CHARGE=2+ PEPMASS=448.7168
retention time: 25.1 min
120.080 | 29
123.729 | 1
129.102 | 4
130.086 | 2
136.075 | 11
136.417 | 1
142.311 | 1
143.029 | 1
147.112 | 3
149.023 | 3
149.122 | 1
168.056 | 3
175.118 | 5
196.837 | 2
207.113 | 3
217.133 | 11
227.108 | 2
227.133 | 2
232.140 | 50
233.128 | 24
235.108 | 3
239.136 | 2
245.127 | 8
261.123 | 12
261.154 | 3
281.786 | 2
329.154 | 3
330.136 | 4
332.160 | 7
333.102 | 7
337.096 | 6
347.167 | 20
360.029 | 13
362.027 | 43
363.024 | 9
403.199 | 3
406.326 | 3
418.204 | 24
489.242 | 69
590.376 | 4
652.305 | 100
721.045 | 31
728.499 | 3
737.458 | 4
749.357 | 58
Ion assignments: 175.12 [y(1) +R] | 232.14 [y(2) +G] | 347.17 [y(3) +N[+0.9840]] | 418.20 [y(4) +A] | 489.24 [y(5) +A] | 652.31 [y(6) +Y] | 749.36 [y(7) +P] | 245.13 [b(2) +FP] | 329.15 [y(3)-H2O] | 217.13 [a(2)] | 207.11 [int YA-CO] | 233.13 [int PY-CO] | 235.11 [int YA] | 261.12 [int PY] | 332.16 [int PYA] | 403.20 [int PYAA] | 120.08 [immonium F] | 136.08 [immonium Y]
Proposed peptide: FPYAAN[+0.9840]GR, probability 0.99
Formula: C41H57N11O12
Monoisotopic mass: 895.4188 Da
Precursor error: +0.3 ppm
Share of listed intensity explained: 73%
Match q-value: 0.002
Observed mass: 895.419 Da

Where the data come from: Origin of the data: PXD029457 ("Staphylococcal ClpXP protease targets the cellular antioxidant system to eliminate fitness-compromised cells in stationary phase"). Taxonomy: Staphylococcus aureus. Digested with trypsin. The data come from Orbitrap Fusion Lumos.